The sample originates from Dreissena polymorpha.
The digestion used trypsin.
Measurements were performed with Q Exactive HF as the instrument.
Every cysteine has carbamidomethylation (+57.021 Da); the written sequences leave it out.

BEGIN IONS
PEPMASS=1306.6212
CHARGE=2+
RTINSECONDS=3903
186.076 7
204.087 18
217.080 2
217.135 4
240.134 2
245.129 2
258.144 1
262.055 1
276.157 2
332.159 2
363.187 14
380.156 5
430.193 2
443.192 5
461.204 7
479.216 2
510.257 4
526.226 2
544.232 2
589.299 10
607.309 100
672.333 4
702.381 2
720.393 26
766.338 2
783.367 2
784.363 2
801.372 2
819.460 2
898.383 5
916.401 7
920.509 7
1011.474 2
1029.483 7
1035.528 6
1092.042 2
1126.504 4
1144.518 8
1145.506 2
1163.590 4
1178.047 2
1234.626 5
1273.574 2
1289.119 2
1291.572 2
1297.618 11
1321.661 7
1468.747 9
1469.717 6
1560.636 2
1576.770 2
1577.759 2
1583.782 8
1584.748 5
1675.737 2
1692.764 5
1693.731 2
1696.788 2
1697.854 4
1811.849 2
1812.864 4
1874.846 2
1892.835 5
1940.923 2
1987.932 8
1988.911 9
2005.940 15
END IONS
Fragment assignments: 217.080 internal DT, 217.135 internal PF-CO, 240.134 b(2)-H2O, 245.129 internal PF, 258.144 b(2), 276.157 y(2), 332.159 internal PFS, 363.187 y(3), 430.193 b(4), 461.204 internal PFSE, 510.257 y(4), 526.226 b(5)-H2O, 544.232 b(5), 589.299 y(5)-H2O, 607.309 y(5), 672.333 b(6), 702.381 y(6)-H2O, 720.393 y(6), 783.367 b(7)-H2O, 801.372 b(7), 819.460 y(7), 898.383 b(8)-H2O, 916.401 b(8), 920.509 y(8), 1011.474 b(9)-H2O, 1029.483 b(9), 1035.528 y(9), 1092.042 y(19)++, 1126.504 b(10)-H2O, 1144.518 b(10), 1163.590 y(10), 1178.047 y(21)++, 1234.626 y(11), 1273.574 b(11)-H2O, 1291.572 b(11), 1297.618 precursor-H2O++, 1321.661 y(12), 1468.747 y(13), 1583.782 y(14), 1675.737 b(15)-NH3, 1692.764 b(15), 1811.849 y(16), 1812.864 y(16) 13C, 1874.846 b(17)-H2O, 1892.835 b(17), 1940.923 y(17), 1987.932 b(18)-H2O, 1988.911 b(18)-NH3, 2005.940 b(18)
Best hit: EKGDNKEDIDFSAQDTVLPFSEK (very strong, 99%)
Chemical formula: C113H174N28O43; Matched intensity: 83%; Cleavages seen: 19 of 22; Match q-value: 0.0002; Protein's organism: Dreissena polymorpha; Residues the ladder does not order: E1-K2, G3-D4, E22-K23